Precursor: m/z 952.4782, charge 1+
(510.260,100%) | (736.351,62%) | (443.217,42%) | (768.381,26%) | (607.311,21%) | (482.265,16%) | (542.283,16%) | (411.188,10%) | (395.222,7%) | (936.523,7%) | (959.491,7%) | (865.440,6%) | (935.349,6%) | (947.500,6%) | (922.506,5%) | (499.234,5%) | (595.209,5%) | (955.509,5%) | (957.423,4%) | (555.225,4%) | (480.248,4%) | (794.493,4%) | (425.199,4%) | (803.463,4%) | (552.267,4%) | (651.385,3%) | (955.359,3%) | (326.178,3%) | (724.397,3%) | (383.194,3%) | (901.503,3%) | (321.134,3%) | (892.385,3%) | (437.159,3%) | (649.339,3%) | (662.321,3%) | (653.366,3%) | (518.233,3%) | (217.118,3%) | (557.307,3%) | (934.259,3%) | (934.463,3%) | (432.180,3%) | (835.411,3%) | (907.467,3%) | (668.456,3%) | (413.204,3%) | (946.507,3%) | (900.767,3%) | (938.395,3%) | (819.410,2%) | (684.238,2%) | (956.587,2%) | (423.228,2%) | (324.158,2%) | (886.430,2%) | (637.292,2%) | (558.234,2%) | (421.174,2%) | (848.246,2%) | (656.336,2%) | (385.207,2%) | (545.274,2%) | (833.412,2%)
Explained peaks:
mz,ion
510.260,b5
736.351,b7
443.217,y4
768.381,y7
607.311,b6
482.265,a5
542.283,y5
411.188,b4
865.440,y8
425.199,y4-H2O
552.267,internal PEVPE
326.178,internal PEV
383.194,a4
217.118,y2
934.463,prec-H2O
423.228,internal PPEV
324.158,internal PPE
833.412,b8
Top hit: SPPEVPEPT
Estimated confidence: secure, 99%
Not ruled out: none close
Error: +16.8 ppm
Share of listed intensity explained: 67%
Bonds covered: 7 of 8
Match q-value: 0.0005
Protein: Protein MANBAL (MANBAL, Q9NQG1)

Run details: Organism: Homo sapiens. Sample details: material: pancreatic islets; clinical group: non-diabetic donor; treatment: none (untreated); extract: HLA class I-bound peptides (W6/32 immunoprecipitation). The peptides were measured without protease digestion. The instrument in this experiment was timsTOF SCP.